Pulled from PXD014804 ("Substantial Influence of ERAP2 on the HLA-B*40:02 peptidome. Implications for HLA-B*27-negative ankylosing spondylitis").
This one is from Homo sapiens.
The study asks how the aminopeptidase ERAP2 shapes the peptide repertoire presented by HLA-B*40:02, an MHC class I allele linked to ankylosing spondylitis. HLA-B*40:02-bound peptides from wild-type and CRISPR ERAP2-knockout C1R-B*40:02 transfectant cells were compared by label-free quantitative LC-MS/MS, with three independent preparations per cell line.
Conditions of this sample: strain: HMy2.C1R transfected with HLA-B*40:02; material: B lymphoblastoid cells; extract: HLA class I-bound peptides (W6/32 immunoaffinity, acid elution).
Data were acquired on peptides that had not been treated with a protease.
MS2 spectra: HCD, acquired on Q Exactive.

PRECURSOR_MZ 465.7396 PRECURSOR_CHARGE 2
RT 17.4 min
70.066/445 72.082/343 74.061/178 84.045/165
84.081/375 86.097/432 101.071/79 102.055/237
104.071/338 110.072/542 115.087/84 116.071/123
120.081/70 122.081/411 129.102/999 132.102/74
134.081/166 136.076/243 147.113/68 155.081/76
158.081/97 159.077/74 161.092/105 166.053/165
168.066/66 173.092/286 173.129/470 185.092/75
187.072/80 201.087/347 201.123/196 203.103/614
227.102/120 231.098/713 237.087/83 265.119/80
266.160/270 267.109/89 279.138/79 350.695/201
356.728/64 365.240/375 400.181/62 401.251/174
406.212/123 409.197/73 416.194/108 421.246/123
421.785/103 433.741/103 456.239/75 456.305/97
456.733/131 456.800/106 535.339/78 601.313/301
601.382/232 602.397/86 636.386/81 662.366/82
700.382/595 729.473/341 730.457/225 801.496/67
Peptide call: TEVGKHIM(+15.99) (confident)
PTMs: oxidation on M8
Molecular formula: C39H67N11O13S
Calculated monoisotopic mass: 929.4641 Da
Mass error: +0.6 ppm
Intensity explained: 41%
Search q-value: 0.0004
Protein: Cytosolic 10-formyltetrahydrofolate dehydrogenase (ALDH1L1, O75891)
Location: 652-659
Observed mass: 929.465 Da
Stretches of unproven order: T1-E2, G4-K5
Assignments:
  166.053 y1
  279.138 y2
  416.194 y3
  601.313 y5
  700.382 y6
  350.695 y6++
  231.098 b2
  636.386 y6-CH4SO
  406.212 y7-H2O++
  74.061 a1
  203.103 a2
  433.741 p-CH4SO++
  456.733 p-H2O++
  72.082 imm. V
  84.045 imm. E-H2O
  84.081 imm. K-NH3
  86.097 imm. L/I
  102.055 imm. E
  110.072 imm. H